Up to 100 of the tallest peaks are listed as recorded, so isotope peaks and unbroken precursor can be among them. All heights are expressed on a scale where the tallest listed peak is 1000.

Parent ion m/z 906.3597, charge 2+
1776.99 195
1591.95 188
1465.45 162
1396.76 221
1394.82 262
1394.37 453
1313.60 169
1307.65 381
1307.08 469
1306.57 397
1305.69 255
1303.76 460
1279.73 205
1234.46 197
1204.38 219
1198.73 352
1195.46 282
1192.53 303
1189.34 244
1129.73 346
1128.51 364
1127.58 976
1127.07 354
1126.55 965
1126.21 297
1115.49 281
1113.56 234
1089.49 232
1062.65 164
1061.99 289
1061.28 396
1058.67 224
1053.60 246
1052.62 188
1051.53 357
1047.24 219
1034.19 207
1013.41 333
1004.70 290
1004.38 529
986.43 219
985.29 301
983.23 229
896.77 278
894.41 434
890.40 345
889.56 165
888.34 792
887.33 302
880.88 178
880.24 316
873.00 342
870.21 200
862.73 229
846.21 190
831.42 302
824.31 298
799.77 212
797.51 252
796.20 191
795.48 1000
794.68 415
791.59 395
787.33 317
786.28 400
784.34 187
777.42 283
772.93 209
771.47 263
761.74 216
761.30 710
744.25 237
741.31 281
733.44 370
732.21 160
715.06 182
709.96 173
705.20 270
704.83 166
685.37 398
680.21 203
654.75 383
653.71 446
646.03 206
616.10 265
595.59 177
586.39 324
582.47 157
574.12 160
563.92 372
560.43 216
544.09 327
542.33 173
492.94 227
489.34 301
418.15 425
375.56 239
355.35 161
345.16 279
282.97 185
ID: DGSSADSMGNEGGSAAGWR
P(correct): 99%
Formula: C70H106N24O31S; Mass error: -7.1 ppm; Intensity explained: 17%; Bonds covered: 9 of 18; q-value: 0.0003; Protein's organism: Prymnesium parvum; Neutral mass: 1810.705 Da
Matched peaks:
y8	761.30
y10	1004.38
y14 or b16	1394.37
y3 or b5	418.15
y11	1061.28
y15++	733.44
y9	890.40
y12	1192.53
y4	489.34
y8-NH3	744.25
y5	560.43
b11-NH3	1034.19
y13	1279.73
b14-H2O	1234.46
y5-H2O	542.33
y15	1465.45

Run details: Organism of origin: Prymnesium parvum. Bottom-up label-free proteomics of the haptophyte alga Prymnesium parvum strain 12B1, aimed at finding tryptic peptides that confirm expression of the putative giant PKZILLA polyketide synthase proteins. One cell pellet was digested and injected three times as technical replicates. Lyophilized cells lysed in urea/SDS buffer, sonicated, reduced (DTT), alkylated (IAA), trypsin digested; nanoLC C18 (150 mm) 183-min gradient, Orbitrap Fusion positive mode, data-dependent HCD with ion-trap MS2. Conditions of this sample: strain: 12B1; material: lyophilized cell pellet; extract: tryptic peptides (urea/SDS lysate). Proteins were digested with trypsin. Spectra were recorded on Orbitrap Fusion using CID fragmentation. Fragment m/z values are accurate only to about 0.5.